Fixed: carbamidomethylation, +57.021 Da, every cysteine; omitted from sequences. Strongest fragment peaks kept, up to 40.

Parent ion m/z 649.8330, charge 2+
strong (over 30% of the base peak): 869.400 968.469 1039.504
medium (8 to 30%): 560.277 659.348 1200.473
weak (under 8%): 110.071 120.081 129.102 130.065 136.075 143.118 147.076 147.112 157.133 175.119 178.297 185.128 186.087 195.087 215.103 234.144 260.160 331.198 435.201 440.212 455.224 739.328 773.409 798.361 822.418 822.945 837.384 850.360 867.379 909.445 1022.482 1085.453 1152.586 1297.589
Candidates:
- KDVNPDEAVAIGA - probable
Molecular formula: C55H91N15O21
Calculated monoisotopic mass: 1297.6514 Da
Precursor mass error: +0.0 ppm
Explained intensity: 66%
Bond coverage: 5 of 12
Peptide ends: one end was not made by the enzyme
Peak assignments:
y2	147.076
int(AI-CO)	157.133
int(AI)	185.128
int(DV)	215.103
y3	260.160
y4	331.198
b8++	435.201
b4-NH3	440.212
b7	798.361
b8	869.400
b9	968.469
b10-NH3	1022.482
b10	1039.504
b11	1152.586

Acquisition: The digestion used trypsin. Instrument: Orbitrap Fusion Lumos. Charge deconvolution was applied to those fragments whose charge was readable.